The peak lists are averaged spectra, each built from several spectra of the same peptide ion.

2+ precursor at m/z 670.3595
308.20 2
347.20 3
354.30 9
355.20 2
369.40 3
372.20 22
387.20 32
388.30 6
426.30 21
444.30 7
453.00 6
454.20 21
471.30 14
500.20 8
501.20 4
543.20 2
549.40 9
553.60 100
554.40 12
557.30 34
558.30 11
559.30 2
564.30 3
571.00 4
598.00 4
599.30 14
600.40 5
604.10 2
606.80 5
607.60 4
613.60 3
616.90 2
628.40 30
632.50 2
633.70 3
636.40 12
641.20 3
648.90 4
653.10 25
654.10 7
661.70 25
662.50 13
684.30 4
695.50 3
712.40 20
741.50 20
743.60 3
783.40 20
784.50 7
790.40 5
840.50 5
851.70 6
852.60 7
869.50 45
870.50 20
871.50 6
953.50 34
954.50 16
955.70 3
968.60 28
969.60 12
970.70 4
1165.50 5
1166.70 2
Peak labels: {"y10 2+": 553.60, "y8": 869.50, "y5": 557.30, "b9": 953.50, "y3": 387.20, "y6": 628.40, "y9": 968.60, "parent-H2O 2+": 661.70, "b3": 372.20, "b4-NH3": 454.20, "y8-H2O 2+": 426.30, "y7": 741.50, "y8 isotope": 870.50, "b7": 783.40, "b6": 712.40, "b9 isotope": 954.50, "b4": 471.30, "b5": 599.30, "y9 isotope": 969.60, "y5 isotope": 558.30, "b3-H2O": 354.30, "y4": 500.20, "b7 isotope": 784.50, "y3 isotope": 388.30, "b5 isotope": 600.40, "b11": 1165.50, "b8": 840.50, "b11 isotope": 1166.70}
Proposed peptides:
* YAHVQIAGLPDR, 0.99
Chemical formula: C60H94N18O17 | Calculated monoisotopic mass: 1338.7044 Da | Explained intensity: 76% | Protein: 2-oxo-tetronate isomerase (otnI, Q46891) | Protein's organism: Escherichia coli | Order not fixed by the main ion series: Y1-A2, P10-D11

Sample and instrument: Sampled organism(s): Escherichia coli. Fragment ions were generated by CID. The fragment scans are low resolution (about ±0.5 m/z).